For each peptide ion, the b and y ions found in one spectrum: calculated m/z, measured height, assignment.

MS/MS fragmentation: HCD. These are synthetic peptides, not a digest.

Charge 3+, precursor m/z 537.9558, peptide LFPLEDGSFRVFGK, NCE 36
<peaks>
peak_mz = 147.113, relInt = 22, ann = y1;
peak_mz = 204.134, relInt = 35, ann = y2;
peak_mz = 261.160, relInt = 29, ann = b2;
peak_mz = 351.203, relInt = 19, ann = y3;
peak_mz = 358.213, relInt = 1, ann = b3;
peak_mz = 420.740, relInt = 2, ann = y7²⁺;
peak_mz = 449.251, relInt = 36, ann = y8²⁺;
peak_mz = 450.271, relInt = 8, ann = y4;
peak_mz = 506.764, relInt = 22, ann = y9²⁺;
peak_mz = 571.285, relInt = 57, ann = y10²⁺;
peak_mz = 606.372, relInt = 7, ann = y5;
peak_mz = 627.828, relInt = 66, ann = y11²⁺;
peak_mz = 676.354, relInt = 59, ann = y12²⁺;
peak_mz = 753.441, relInt = 14, ann = y6;
peak_mz = 840.473, relInt = 14, ann = y7;
peak_mz = 897.494, relInt = 83, ann = y8;
peak_mz = 1012.521, relInt = 81, ann = y9;
peak_mz = 1141.564, relInt = 100, ann = y10;
peak_mz = 1254.648, relInt = 38, ann = y11
</peaks>

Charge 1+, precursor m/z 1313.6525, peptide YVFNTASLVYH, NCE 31
<peaks>
peak_mz = 156.077, relInt = 79, ann = y1;
peak_mz = 263.139, relInt = 19, ann = b2;
peak_mz = 319.140, relInt = 100, ann = y2;
peak_mz = 410.207, relInt = 21, ann = b3;
peak_mz = 418.208, relInt = 37, ann = y3;
peak_mz = 531.293, relInt = 23, ann = y4;
peak_mz = 618.325, relInt = 37, ann = y5;
peak_mz = 696.335, relInt = 19, ann = b6;
peak_mz = 896.451, relInt = 19, ann = b8;
peak_mz = 904.452, relInt = 15, ann = y8
</peaks>

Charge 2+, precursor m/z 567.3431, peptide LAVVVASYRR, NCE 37
<peaks>
peak_mz = 175.119, relInt = 68, ann = y1;
peak_mz = 185.128, relInt = 100, ann = b2;
peak_mz = 284.197, relInt = 77, ann = b3;
peak_mz = 326.680, relInt = 6, ann = y5²⁺;
peak_mz = 331.220, relInt = 3, ann = y2;
peak_mz = 376.214, relInt = 14, ann = y6²⁺;
peak_mz = 383.265, relInt = 23, ann = b4;
peak_mz = 425.748, relInt = 24, ann = y7²⁺;
peak_mz = 475.283, relInt = 40, ann = y8²⁺;
peak_mz = 482.334, relInt = 3, ann = b5;
peak_mz = 494.283, relInt = 5, ann = y3;
peak_mz = 510.801, relInt = 34, ann = y9²⁺;
peak_mz = 581.315, relInt = 14, ann = y4;
peak_mz = 652.353, relInt = 36, ann = y5;
peak_mz = 751.421, relInt = 44, ann = y6;
peak_mz = 850.489, relInt = 26, ann = y7;
peak_mz = 949.558, relInt = 9, ann = y8;
peak_mz = 959.567, relInt = 9, ann = b9;
peak_mz = 1020.595, relInt = 4, ann = y9
</peaks>

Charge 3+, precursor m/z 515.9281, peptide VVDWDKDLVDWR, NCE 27
<peaks>
peak_mz = 175.119, relInt = 2, ann = y1;
peak_mz = 199.144, relInt = 19, ann = b2;
peak_mz = 288.150, relInt = 1, ann = y4²⁺;
peak_mz = 314.171, relInt = 4, ann = b3;
peak_mz = 361.198, relInt = 52, ann = y2;
peak_mz = 466.253, relInt = 4, ann = y7²⁺;
peak_mz = 476.225, relInt = 14, ann = y3;
peak_mz = 523.767, relInt = 6, ann = y8²⁺;
peak_mz = 575.294, relInt = 8, ann = y4;
peak_mz = 616.807, relInt = 18, ann = y9²⁺;
peak_mz = 674.320, relInt = 100, ann = y10²⁺;
peak_mz = 686.333, relInt = 2, ann = b11²⁺;
peak_mz = 688.378, relInt = 6, ann = y5;
peak_mz = 723.854, relInt = 32, ann = y11²⁺;
peak_mz = 803.405, relInt = 10, ann = y6;
peak_mz = 858.399, relInt = 4, ann = b7;
peak_mz = 931.500, relInt = 3, ann = y7;
peak_mz = 971.483, relInt = 4, ann = b8;
peak_mz = 1046.526, relInt = 4, ann = y8
</peaks>

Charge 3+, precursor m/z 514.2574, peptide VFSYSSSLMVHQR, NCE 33
<peaks>
peak_mz = 175.119, relInt = 84, ann = y1;
peak_mz = 247.144, relInt = 47, ann = b2;
peak_mz = 303.178, relInt = 16, ann = y2;
peak_mz = 435.734, relInt = 9, ann = y7²⁺;
peak_mz = 440.236, relInt = 74, ann = y3;
peak_mz = 479.250, relInt = 15, ann = y8²⁺;
peak_mz = 522.766, relInt = 48, ann = y9²⁺;
peak_mz = 539.305, relInt = 63, ann = y4;
peak_mz = 604.298, relInt = 18, ann = y10²⁺;
peak_mz = 647.814, relInt = 10, ann = y11²⁺;
peak_mz = 670.345, relInt = 100, ann = y5;
peak_mz = 721.348, relInt = 12, ann = y12²⁺;
peak_mz = 783.429, relInt = 55, ann = y6;
peak_mz = 870.461, relInt = 51, ann = y7;
peak_mz = 957.493, relInt = 57, ann = y8;
peak_mz = 1044.526, relInt = 83, ann = y9
</peaks>

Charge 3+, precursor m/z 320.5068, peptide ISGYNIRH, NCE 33
<peaks>
peak_mz = 156.077, relInt = 78, ann = y1;
peak_mz = 201.123, relInt = 4, ann = b2;
peak_mz = 270.156, relInt = 4, ann = y4²⁺;
peak_mz = 312.178, relInt = 27, ann = y2;
peak_mz = 351.688, relInt = 6, ann = y5²⁺;
peak_mz = 380.198, relInt = 5, ann = y6²⁺;
peak_mz = 425.262, relInt = 34, ann = y3;
peak_mz = 539.305, relInt = 100, ann = y4;
peak_mz = 702.368, relInt = 21, ann = y5;
peak_mz = 759.390, relInt = 15, ann = y6
</peaks>

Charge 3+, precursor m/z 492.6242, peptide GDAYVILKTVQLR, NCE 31
<peaks>
peak_mz = 173.056, relInt = 46, ann = b2;
peak_mz = 175.119, relInt = 20, ann = y1;
peak_mz = 244.093, relInt = 32, ann = b3;
peak_mz = 288.203, relInt = 5, ann = y2;
peak_mz = 372.740, relInt = 34, ann = y6²⁺;
peak_mz = 407.156, relInt = 7, ann = b4;
peak_mz = 416.262, relInt = 18, ann = y3;
peak_mz = 429.282, relInt = 42, ann = y7²⁺;
peak_mz = 485.824, relInt = 68, ann = y8²⁺;
peak_mz = 506.225, relInt = 3, ann = b5;
peak_mz = 515.330, relInt = 19, ann = y4;
peak_mz = 535.358, relInt = 100, ann = y9²⁺;
peak_mz = 616.378, relInt = 67, ann = y5;
peak_mz = 616.890, relInt = 53, ann = y10²⁺;
peak_mz = 619.309, relInt = 1, ann = b6;
peak_mz = 652.408, relInt = 56, ann = y11²⁺;
peak_mz = 709.922, relInt = 1, ann = y12²⁺;
peak_mz = 744.473, relInt = 41, ann = y6;
peak_mz = 857.557, relInt = 31, ann = y7;
peak_mz = 970.641, relInt = 12, ann = y8;
peak_mz = 1069.709, relInt = 2, ann = y9
</peaks>

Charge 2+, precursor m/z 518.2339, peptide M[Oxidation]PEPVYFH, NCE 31
<peaks>
peak_mz = 156.077, relInt = 100, ann = y1;
peak_mz = 245.095, relInt = 31, ann = b2;
peak_mz = 283.142, relInt = 3, ann = y4²⁺;
peak_mz = 303.145, relInt = 34, ann = y2;
peak_mz = 331.668, relInt = 5, ann = y5²⁺;
peak_mz = 374.138, relInt = 32, ann = b3;
peak_mz = 444.716, relInt = 11, ann = y7²⁺;
peak_mz = 466.208, relInt = 25, ann = y3;
peak_mz = 565.277, relInt = 5, ann = y4;
peak_mz = 570.259, relInt = 4, ann = b5;
peak_mz = 662.330, relInt = 66, ann = y5;
peak_mz = 791.372, relInt = 5, ann = y6;
peak_mz = 888.425, relInt = 9, ann = y7
</peaks>

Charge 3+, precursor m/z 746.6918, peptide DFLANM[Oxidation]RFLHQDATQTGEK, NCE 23
<peaks>
peak_mz = 263.103, relInt = 50, ann = b2;
peak_mz = 557.760, relInt = 50, ann = y10²⁺;
peak_mz = 631.311, relInt = 100, ann = b10²⁺;
peak_mz = 695.340, relInt = 50, ann = b11²⁺;
peak_mz = 896.426, relInt = 50, ann = y15²⁺;
peak_mz = 931.944, relInt = 100, ann = y16²⁺;
peak_mz = 977.453, relInt = 50, ann = y9
</peaks>